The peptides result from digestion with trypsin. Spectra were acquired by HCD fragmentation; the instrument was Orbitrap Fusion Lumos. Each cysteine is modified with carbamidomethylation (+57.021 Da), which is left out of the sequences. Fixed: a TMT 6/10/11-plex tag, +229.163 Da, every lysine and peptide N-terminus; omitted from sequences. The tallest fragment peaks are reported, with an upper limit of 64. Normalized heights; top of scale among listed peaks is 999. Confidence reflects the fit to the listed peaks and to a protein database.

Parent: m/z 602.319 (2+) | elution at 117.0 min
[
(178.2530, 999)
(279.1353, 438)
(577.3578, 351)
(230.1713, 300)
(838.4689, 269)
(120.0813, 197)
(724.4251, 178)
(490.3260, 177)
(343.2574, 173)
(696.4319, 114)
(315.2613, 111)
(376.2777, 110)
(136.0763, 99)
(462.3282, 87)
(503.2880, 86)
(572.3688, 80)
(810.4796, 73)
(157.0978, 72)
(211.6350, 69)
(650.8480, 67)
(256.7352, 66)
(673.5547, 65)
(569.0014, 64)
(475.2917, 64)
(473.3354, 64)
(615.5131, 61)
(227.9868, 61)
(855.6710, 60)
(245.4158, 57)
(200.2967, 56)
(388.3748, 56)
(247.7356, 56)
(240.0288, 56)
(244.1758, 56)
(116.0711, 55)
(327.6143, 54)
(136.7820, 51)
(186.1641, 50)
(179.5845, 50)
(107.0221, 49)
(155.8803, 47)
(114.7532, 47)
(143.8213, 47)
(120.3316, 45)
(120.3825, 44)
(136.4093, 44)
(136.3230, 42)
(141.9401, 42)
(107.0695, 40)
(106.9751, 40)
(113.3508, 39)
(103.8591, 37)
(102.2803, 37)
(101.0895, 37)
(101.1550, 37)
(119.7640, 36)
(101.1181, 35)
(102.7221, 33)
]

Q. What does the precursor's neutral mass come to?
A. By the relation M = (m/z − 1.00728) × 2, M is 1202.623 Da.

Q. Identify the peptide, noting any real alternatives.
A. LFSFNSPY, probability 0.98

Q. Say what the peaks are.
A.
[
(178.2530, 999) ?
(279.1353, 438) y2
(577.3578, 351) b3
(230.1713, 300) whole tag
(838.4689, 269) b5
(120.0813, 197) imm(F)
(724.4251, 178) b4
(490.3260, 177) b2
(343.2574, 173) b1
(696.4319, 114) a4
(315.2613, 111) a1
(376.2777, 110) ?
(136.0763, 99) imm(Y)
(462.3282, 87) a2
(503.2880, 86) ?
(572.3688, 80) ?
(810.4796, 73) a5
(157.0978, 72) ?
(211.6350, 69) ?
(650.8480, 67) ?
(256.7352, 66) ?
(673.5547, 65) ?
(569.0014, 64) ?
(475.2917, 64) ?
(473.3354, 64) ?
(615.5131, 61) ?
(227.9868, 61) ?
(855.6710, 60) ?
(245.4158, 57) ?
(200.2967, 56) ?
(388.3748, 56) ?
(247.7356, 56) ?
(240.0288, 56) ?
(244.1758, 56) ?
(116.0711, 55) ?
(327.6143, 54) ?
(136.7820, 51) ?
(186.1641, 50) ?
(179.5845, 50) ?
(107.0221, 49) ?
(155.8803, 47) ?
(114.7532, 47) ?
(143.8213, 47) ?
(120.3316, 45) ?
(120.3825, 44) ?
(136.4093, 44) ?
(136.3230, 42) ?
(141.9401, 42) ?
(107.0695, 40) ?
(106.9751, 40) ?
(113.3508, 39) ?
(103.8591, 37) ?
(102.2803, 37) ?
(101.0895, 37) ?
(101.1550, 37) ?
(119.7640, 36) ?
(101.1181, 35) ?
(102.7221, 33) ?
]

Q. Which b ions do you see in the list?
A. b1, b2, b3, b4 and b5.

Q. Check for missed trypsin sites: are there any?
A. No missed sites.